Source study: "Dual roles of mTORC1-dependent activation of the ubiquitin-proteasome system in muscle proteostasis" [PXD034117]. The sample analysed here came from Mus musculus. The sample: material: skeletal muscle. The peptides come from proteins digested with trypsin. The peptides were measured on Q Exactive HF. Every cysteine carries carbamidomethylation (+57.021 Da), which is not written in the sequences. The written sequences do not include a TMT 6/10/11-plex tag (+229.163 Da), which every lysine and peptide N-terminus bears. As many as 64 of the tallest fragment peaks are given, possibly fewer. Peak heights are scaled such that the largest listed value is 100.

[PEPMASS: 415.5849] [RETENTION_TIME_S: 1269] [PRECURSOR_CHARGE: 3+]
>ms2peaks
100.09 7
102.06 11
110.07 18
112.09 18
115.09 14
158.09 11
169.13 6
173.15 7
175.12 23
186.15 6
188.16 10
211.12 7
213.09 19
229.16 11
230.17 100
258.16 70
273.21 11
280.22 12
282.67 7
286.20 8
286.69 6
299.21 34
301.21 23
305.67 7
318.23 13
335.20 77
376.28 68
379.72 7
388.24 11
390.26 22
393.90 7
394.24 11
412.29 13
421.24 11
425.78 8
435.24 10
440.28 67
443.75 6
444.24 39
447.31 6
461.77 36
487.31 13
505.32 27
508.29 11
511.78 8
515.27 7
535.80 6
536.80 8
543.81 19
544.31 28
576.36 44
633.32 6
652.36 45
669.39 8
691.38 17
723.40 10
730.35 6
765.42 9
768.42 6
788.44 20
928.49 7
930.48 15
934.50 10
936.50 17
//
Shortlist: {"ARPDAEK": "confident, 99%"}
Modifications: only the fixed ones | Formula: C48[13C]8H95N13[15N]2O16 | Monoisotopic mass: 1243.7290 Da | Precursor error: +3.1 ppm | Intensity explained: 48% | Bonds covered: 6 of 6 | Source protein: Actin-related protein 2/3 complex subunit 2 (Arpc2, Q9CVB6) | Species: Mus musculus | Order not fixed by the main ion series: none
Labelled peaks: 102.06 (imm. E); 112.09 (imm. R-17); 229.16 (b2(2+)); 230.17 (cleaved tag); 273.21 (a1); 301.21 (b1); 335.20 (b4(2+)); 376.28 (y1); 435.24 (b6(2+)); 440.28 (b2-17); 487.31 (y2-18); 505.32 (y2); 576.36 (y3); 652.36 (b4-17); 669.39 (b4); 691.38 (y4); 723.40 (b5-17); 788.44 (y5)